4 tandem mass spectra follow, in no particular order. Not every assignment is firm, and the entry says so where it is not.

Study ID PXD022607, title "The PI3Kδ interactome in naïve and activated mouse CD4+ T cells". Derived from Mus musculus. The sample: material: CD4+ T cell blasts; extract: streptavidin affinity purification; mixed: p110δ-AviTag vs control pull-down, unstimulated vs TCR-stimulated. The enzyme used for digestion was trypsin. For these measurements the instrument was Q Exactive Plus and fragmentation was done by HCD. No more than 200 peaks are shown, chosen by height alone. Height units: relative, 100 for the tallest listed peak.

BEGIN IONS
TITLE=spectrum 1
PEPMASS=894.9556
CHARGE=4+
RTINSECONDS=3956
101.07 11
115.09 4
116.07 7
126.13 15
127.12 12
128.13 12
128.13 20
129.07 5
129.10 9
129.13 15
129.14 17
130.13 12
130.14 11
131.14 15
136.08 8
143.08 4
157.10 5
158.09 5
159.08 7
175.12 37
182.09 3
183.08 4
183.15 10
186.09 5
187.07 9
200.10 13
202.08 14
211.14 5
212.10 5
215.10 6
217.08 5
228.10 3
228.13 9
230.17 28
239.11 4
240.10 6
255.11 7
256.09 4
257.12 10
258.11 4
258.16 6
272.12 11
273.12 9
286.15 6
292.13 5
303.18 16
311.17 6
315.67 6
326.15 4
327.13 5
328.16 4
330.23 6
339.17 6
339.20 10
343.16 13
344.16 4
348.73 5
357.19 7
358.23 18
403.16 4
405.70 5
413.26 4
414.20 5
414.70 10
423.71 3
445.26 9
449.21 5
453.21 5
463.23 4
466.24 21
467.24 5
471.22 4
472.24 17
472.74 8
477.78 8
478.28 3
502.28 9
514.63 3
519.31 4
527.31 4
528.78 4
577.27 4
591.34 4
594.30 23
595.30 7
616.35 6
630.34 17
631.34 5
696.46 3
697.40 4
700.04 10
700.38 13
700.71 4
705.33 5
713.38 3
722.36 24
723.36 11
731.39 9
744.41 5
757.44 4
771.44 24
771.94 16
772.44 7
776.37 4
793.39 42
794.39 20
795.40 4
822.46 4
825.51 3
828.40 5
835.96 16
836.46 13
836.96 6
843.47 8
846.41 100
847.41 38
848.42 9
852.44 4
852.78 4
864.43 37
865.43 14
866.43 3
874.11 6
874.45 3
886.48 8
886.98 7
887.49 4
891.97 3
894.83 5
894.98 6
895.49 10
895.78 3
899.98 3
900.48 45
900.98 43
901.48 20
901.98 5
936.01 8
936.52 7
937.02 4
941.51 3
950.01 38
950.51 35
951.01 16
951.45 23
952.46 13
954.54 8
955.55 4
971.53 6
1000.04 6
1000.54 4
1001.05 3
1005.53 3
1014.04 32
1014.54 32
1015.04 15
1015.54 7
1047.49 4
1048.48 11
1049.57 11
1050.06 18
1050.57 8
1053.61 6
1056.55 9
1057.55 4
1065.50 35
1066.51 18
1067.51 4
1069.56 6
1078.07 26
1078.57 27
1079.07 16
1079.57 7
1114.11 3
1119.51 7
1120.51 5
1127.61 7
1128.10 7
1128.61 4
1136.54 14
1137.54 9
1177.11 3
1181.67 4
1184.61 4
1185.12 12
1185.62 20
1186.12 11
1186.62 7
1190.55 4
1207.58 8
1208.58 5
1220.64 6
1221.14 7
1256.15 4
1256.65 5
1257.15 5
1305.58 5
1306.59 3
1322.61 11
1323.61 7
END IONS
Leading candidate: [+229.1629]-QSGQTDPLQK[+229.1629]EEVQAGVDAANSAAQQYQR at M+1 [99%]
Mods: a TMT 6/10/11-plex tag on the N-terminus and a TMT 6/10/11-plex tag on K10; Calculated monoisotopic mass: 3574.8018 Da
Explained peaks: b6 = 846.41 | b12++ = 900.48 | b12++ 13C = 900.98 | y6 = 793.39 | b13++ = 950.01 | b6 13C = 847.41 | y1 = 175.12 | y7 = 864.43 | y9 = 1065.50 | b13++ 13C = 950.51 | b14++ 13C = 1014.54 | b14++ = 1014.04 | intact tag = 230.17 | b16++ 13C = 1078.57 | b16++ = 1078.07 | y5 = 722.36 | b10++ = 771.44 | y8 = 951.45 | y4 = 594.30 | y3 = 466.24 | b12++ 13C2 = 901.48 | reporter ion = 128.13 | y6 13C = 794.39 | b18++ 13C = 1185.62 | y9 13C = 1066.51 | b1 = 358.23 | b4 = 630.34 | reporter ion = 129.14 | b11++ = 835.96 | b13++ 13C2 = 951.01 | b10++ 13C = 771.94 | y2 = 303.18 | b16++ 13C2 = 1079.07 | reporter ion = 129.13 | reporter ion = 126.13 | reporter ion = 131.14 | b14++ 13C2 = 1015.04 | NS internal = 202.08 | y7 13C = 865.43 | y10 = 1136.54 | QA internal = 200.10 | AGVD internal = 343.16 | b11++ 13C = 836.46 | y8 13C = 952.46 | reporter ion = 130.13 | reporter ion = 127.12 | reporter ion = 128.13 | b18++ = 1185.12 | b15++ = 1049.57 | y12 = 1322.61 | immonium Q = 101.07 | y9-NH3 = 1048.48 | reporter ion = 130.14 | GVD internal = 272.12 | b18++ 13C2 = 1186.12 | y5 13C = 723.36 | QQ internal = 257.12 | PL-CO internal = 183.15 | PLQ internal = 339.20 | GV-CO internal = 129.10 | DA internal = 187.07 | y10 13C = 1137.54 | VQ internal = 228.13 | b8 = 1056.55 | b5 = 731.39 | b3 = 502.28 | b6 13C2 = 848.42 | b2 = 445.26 | SGQ internal = 273.12 | immonium Y = 136.08 | y11 = 1207.58 | PLQK[+229.1629]EE internal = 954.54 | SA internal = 159.08 | y10-NH3 = 1119.51 | b17++ 13C = 1128.10 | b10++ 13C2 = 772.44 | b14++ 13C3 = 1015.54 | y12 13C = 1323.61 | b18++ 13C3 = 1186.62 | y4 13C = 595.30 | b16++ 13C3 = 1079.57 | b17++ = 1127.61 | b19++ 13C = 1221.14 | SGQ-H2O internal = 255.11 | y2-NH3 = 286.15 | b19++ = 1220.64 | b16-NH3++ = 1069.56 | b11++ 13C2 = 836.96 | K[+229.1629]EE internal = 616.35 | a1 = 330.23 | VD internal = 215.10 | QY internal = 292.13 | y1-NH3 = 158.09 | y5-NH3 = 705.33 | b6-H2O = 828.40 | b20++ 13C = 1256.65 | TD internal = 217.08 | GQ internal = 186.09 | PL internal = 211.14 | y11 13C = 1208.58 | b12++ 13C3 = 901.98 | AG internal = 129.07 | y12-NH3 = 1305.58 | b4 13C = 631.34 | QK[+229.1629]EE internal = 744.41 | y10-NH3 13C = 1120.51 | b20++ 13C2 = 1257.15 | y3 13C = 467.24 | y3-NH3 = 449.21 | GV internal = 157.10 | y9 13C2 = 1067.51 | y11-NH3 = 1190.55 | y6-NH3 = 776.37 | DAA internal = 258.11 | b17++ 13C2 = 1128.61 | y6 13C2 = 795.40 | b8 13C = 1057.55 | b9 = 1184.61 | y4-NH3 = 577.27 | b20++ = 1256.15 | AQQ internal = 328.16 | PLQK[+229.1629]EE internal 13C = 955.55 | y9-H2O = 1047.49 | AA-CO internal = 115.09 | AA internal = 143.08 | b12-NH3++ = 891.97 | b13-NH3++ = 941.51 | b14-NH3++ = 1005.53 | b5-H2O = 713.38 | PLQK[+229.1629] internal = 696.46 | y7 13C2 = 866.43 | y12-NH3 13C = 1306.59

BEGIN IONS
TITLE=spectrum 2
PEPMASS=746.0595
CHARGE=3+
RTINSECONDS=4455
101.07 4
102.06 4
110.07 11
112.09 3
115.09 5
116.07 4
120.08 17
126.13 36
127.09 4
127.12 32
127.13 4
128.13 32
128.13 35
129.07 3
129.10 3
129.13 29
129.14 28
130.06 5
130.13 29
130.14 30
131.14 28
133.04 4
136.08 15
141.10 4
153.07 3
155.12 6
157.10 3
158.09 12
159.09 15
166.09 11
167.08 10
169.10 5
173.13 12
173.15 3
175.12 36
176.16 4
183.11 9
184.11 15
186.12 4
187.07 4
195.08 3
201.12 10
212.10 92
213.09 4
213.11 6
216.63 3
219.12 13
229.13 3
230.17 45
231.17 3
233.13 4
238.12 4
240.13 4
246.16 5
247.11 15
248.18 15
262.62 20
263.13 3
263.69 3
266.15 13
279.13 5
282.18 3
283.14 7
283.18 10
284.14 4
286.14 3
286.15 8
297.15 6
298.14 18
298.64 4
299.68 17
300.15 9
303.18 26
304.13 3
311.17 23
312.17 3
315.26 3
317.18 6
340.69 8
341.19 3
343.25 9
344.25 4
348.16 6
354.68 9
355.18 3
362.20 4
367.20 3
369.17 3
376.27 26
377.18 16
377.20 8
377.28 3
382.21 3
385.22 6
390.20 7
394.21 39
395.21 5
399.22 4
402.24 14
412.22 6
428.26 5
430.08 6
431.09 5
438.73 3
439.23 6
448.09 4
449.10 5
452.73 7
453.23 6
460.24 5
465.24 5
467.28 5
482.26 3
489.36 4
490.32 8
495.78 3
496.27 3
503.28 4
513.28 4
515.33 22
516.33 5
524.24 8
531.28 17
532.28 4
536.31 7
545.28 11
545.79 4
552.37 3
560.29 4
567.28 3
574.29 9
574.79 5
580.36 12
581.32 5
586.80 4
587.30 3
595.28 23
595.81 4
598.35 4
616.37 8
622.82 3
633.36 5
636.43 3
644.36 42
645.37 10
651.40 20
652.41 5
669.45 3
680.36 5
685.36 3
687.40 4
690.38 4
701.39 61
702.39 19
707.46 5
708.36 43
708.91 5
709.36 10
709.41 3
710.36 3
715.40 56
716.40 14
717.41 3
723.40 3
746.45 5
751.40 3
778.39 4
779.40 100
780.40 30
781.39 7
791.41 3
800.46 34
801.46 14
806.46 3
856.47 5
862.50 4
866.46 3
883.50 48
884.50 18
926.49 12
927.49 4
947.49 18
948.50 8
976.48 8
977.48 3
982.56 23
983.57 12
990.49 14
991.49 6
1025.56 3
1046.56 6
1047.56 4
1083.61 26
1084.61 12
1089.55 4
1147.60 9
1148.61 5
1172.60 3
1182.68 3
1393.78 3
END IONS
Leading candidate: [+229.1629]-MM[+31.9898]AIAPNVTVM[+15.9949]VGELVGAR [55%]; alternatively [+229.1629]-M[+31.9898]MAIAPNVTVM[+15.9949]VGELVGAR [35%]
Positional isomers that this scan does not fully resolve.
Explained peaks (first sequence): b5 = 779.40 | y7 = 701.39 | y9-CH4SO = 883.50 | intact tag = 230.17 | b4 = 708.36 | y1 = 175.12 | reporter ion = 126.13 | reporter ion = 128.13 | y8 = 800.46 | reporter ion = 127.12 | reporter ion = 128.13 | b5 13C = 780.40 | reporter ion = 130.14 | reporter ion = 129.13 | reporter ion = 130.13 | reporter ion = 129.14 | reporter ion = 131.14 | y3 = 303.18 | y11-CH4SO = 1083.61 | PNV internal = 311.17 | y10-CH4SO = 982.56 | b3 = 595.28 | y5 = 515.33 | y7 13C = 702.39 | y9-CH4SO 13C = 884.50 | y9 = 947.49 | b7 = 990.49 | y4 = 402.24 | y8 13C = 801.46 | y11-CH4SO 13C = 1084.61 | y10-CH4SO 13C = 983.57 | y1-NH3 = 158.09 | b4 13C = 709.36 | y11 = 1147.60 | GEL internal = 300.15 | y3-NH3 = 286.15 | b2 = 524.24 | y9 13C = 948.50 | APN internal = 283.14 | y4-NH3 = 385.22 | b7 13C = 991.49 | y10 = 1046.56 | PNVT internal = 412.22 | M[+31.9898]AI internal = 348.16 | y5 13C = 516.33 | y2 = 246.16 | a4 = 680.36 | y9-H2O++ = 465.24 | y11 13C = 1148.61 | VGEL internal = 399.22 | immonium E = 102.06 | b8 = 1089.55 | y10 13C = 1047.56 | reporter ion = 127.13 | APNV internal = 382.21 | M[+15.9949]VG internal = 304.13 | intact tag 13C = 231.17 | y2-NH3 = 229.13 | a3 = 567.28 | b4 13C2 = 710.36 | b9-H2O = 1172.60 | a5 = 751.40 | immonium R-NH3 = 112.09 | y14-CH4SO = 1393.78 | IAP internal = 282.18 | y12-CH4SO = 1182.68 | PNV internal 13C = 312.17 | VGE internal = 286.14

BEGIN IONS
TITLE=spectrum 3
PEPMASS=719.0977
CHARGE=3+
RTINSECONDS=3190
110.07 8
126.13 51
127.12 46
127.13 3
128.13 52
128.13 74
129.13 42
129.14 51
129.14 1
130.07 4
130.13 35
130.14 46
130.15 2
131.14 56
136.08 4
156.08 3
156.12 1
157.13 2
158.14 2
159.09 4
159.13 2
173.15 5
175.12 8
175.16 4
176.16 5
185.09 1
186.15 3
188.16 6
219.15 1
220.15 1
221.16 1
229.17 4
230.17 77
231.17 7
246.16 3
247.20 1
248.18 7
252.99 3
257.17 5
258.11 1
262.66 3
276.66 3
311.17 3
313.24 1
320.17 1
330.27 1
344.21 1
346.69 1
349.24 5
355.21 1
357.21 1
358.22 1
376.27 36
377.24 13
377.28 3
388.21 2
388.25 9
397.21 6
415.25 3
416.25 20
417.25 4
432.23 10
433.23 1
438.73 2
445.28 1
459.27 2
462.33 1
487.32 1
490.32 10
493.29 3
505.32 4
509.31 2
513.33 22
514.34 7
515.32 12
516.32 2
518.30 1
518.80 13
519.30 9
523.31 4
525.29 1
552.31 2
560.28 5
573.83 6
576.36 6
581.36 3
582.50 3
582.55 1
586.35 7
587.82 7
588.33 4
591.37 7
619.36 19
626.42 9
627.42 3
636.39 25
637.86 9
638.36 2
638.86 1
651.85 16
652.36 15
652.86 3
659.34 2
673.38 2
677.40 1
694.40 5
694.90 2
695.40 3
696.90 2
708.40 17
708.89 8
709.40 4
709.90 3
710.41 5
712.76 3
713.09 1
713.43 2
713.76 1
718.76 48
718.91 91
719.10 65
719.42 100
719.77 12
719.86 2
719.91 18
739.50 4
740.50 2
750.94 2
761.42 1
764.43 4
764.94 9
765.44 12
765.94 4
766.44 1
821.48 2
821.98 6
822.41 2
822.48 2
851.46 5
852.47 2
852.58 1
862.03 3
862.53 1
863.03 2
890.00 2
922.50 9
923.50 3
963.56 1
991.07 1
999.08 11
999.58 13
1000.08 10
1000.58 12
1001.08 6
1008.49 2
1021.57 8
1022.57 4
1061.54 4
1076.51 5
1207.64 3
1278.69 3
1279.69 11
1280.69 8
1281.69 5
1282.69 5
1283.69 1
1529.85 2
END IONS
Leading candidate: [+229.1629]-SDQK[+229.1629]QEQLLLHK[+229.1629] at M+1 [99%]
Mods: a TMT 6/10/11-plex tag on the N-terminus, a TMT 6/10/11-plex tag on K4 and a TMT 6/10/11-plex tag on K12; Calculated monoisotopic mass: 2153.2777 Da
Explained peaks: intact tag = 230.17 | reporter ion = 128.13 | parent+++ 13C = 719.10 | reporter ion = 131.14 | reporter ion = 128.13 | reporter ion = 126.13 | reporter ion = 129.14 | parent+++ = 718.76 | reporter ion = 127.12 | reporter ion = 130.14 | reporter ion = 129.13 | y1 = 376.27 | reporter ion = 130.13 | y2 = 513.33 | b8++ = 708.40 | b7++ = 651.85 | b7++ 13C = 652.36 | b9++ 13C = 765.44 | b2 = 432.23 | b9++ = 764.94 | y3 = 626.42 | b8++ 13C = 708.89 | immonium H = 110.07 | intact tag 13C = 231.17 | b6++ = 587.82 | y2 13C = 514.34 | b10++ 13C = 821.98 | y2++ = 257.17 | b3 = 560.28 | b9++ 13C2 = 765.94 | b8++ 13C2 = 709.40 | y4 = 739.50 | b5++ = 523.31 | b6++ 13C = 588.33 | y1 13C = 377.28 | reporter ion = 127.13 | b7++ 13C2 = 652.86 | parent-H2O+++ = 712.76 | y3 13C = 627.42 | b8++ 13C3 = 709.90 | y10++ = 862.03 | parent-H2O+++ 13C2 = 713.43 | b4++ = 459.27 | y10++ 13C2 = 863.03 | b11++ = 890.00 | y4 13C = 740.50 | b10++ 13C2 = 822.48 | reporter ion = 130.15 | b10++ = 821.48 | y5 = 852.58 | b9++ 13C3 = 766.44 | parent-H2O+++ 13C = 713.09 | b2 13C = 433.23 | y10++ 13C = 862.53 | reporter ion = 129.14

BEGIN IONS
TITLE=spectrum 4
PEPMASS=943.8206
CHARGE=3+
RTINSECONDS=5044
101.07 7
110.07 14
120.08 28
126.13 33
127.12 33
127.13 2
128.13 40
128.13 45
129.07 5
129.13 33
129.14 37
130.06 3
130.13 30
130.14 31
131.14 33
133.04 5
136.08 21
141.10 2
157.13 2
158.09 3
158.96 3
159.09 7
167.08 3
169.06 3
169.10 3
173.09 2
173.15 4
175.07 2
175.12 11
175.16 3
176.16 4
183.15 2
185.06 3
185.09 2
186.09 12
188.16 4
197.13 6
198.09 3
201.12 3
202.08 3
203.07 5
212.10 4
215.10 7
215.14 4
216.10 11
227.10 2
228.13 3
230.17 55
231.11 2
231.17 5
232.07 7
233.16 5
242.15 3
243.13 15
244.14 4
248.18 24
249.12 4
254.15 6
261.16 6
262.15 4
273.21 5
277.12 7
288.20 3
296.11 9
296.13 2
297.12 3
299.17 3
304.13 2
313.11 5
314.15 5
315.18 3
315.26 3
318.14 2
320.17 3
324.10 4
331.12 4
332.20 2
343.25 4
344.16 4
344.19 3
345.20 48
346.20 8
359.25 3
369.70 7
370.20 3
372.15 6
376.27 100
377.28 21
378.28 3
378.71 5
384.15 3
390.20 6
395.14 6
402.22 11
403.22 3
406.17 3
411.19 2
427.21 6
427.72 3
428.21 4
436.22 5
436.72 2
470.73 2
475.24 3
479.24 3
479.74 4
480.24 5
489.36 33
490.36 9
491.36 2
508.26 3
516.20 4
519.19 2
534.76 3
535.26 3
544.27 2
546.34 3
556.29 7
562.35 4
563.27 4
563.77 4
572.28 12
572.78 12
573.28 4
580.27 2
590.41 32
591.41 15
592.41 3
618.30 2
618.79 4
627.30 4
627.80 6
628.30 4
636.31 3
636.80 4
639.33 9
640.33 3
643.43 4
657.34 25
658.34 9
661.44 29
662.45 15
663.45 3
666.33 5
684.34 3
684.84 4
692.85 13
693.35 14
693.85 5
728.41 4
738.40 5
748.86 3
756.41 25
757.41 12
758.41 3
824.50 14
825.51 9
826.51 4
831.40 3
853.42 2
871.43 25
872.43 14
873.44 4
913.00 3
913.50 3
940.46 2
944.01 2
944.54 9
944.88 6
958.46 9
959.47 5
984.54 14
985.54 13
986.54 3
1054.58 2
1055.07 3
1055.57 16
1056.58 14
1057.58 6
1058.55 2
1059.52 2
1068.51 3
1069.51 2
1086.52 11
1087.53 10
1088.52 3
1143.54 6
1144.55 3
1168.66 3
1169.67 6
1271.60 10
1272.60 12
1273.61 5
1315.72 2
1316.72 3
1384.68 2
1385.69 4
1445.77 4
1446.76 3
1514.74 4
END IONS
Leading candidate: [+229.1629]-N[+0.9840]GPGTVDSQGQIEFLAC[+57.0215]YATLK[+229.1629] at M+1 [90%]
Mods: a TMT 6/10/11-plex tag on the N-terminus, deamidation on N1, carbamidomethylation on C17 and a TMT 6/10/11-plex tag on K22; Calculated monoisotopic mass: 2827.4468 Da
Explained peaks: y1 = 376.27 | intact tag = 230.17 | b1 = 345.20 | reporter ion = 128.13 | reporter ion = 128.13 | reporter ion = 129.14 | y2 = 489.36 | reporter ion = 126.13 | reporter ion = 127.12 | reporter ion = 129.13 | reporter ion = 131.14 | y3 = 590.41 | reporter ion = 130.14 | reporter ion = 130.13 | y4 = 661.44 | immonium F = 120.08 | b6 = 756.41 | b7 = 871.43 | b5 = 657.34 | y1 13C = 377.28 | immonium Y = 136.08 | y7 = 1055.57 | IE internal = 243.13 | y3 13C = 591.41 | y4 13C = 662.45 | b7 13C = 872.43 | y6 = 984.54 | y7 13C = 1056.58 | y5 = 824.50 | y6 13C = 985.54 | b6 13C = 757.41 | b11 13C = 1272.60 | QG internal = 186.09 | b2 = 402.22 | b9 = 1086.52 | SQ internal = 216.10 | b11 = 1271.60 | b9 13C = 1087.53 | y5 13C = 825.51 | y2 13C = 490.36 | b8 = 958.46 | b5 13C = 658.34 | b5-H2O = 639.33 | C[+57.0215]Y-CO internal = 296.11 | b1 13C = 346.20 | EF internal = 277.12 | AC[+57.0215] internal = 232.07 | immonium Q = 101.07 | b4 = 556.29 | VD internal = 215.10 | FL internal = 261.16 | AC[+57.0215]Y internal = 395.14 | IEF internal = 390.20 | y7 13C2 = 1057.58 | TL-H2O internal = 197.13 | b10 = 1143.54 | y8 13C = 1169.67 | QGQ internal = 314.15 | b8 13C = 959.47 | b6-H2O = 738.40 | DSQ-H2O internal = 313.11 | immonium C(cam) = 133.04 | b11 13C2 = 1273.61 | DS internal = 203.07 | intact tag 13C = 231.17 | FL-CO internal = 233.16 | GPG internal = 212.10 | C[+57.0215]Y internal = 324.10 | GQIE internal = 428.21 | b12 13C = 1385.69 | b7 13C2 = 873.44 | TL internal = 215.14 | a6 = 728.41 | DSQ internal = 331.12 | y4-H2O = 643.43 | EF-CO internal = 249.12 | IE internal 13C = 244.14 | y5 13C2 = 826.51 | y8 = 1168.66 | y6 13C2 = 986.54 | QG-CO internal = 158.09 | DS-H2O internal = 185.06 | b9 13C2 = 1088.52 | b5-H2O 13C = 640.33 | b10 13C = 1144.55 | SQ-H2O internal = 198.09 | b2 13C = 403.22 | y1 13C2 = 378.28 | y9 13C = 1316.72 | GQI internal = 299.17 | y1-NH3 = 359.25 | QI internal = 242.15 | TV internal = 201.12 | y3 13C2 = 592.41 | b9-H2O = 1068.51 | y4 13C2 = 663.45 | b6 13C2 = 758.41 | b7-H2O = 853.42 | b9-H2O 13C = 1069.51 | reporter ion = 127.13 | y2 13C2 = 491.36 | DS-CO internal = 175.07 | y9 = 1315.72 | AT internal = 173.09 | FLA internal = 332.20 | b8-H2O = 940.46 | b12 = 1384.68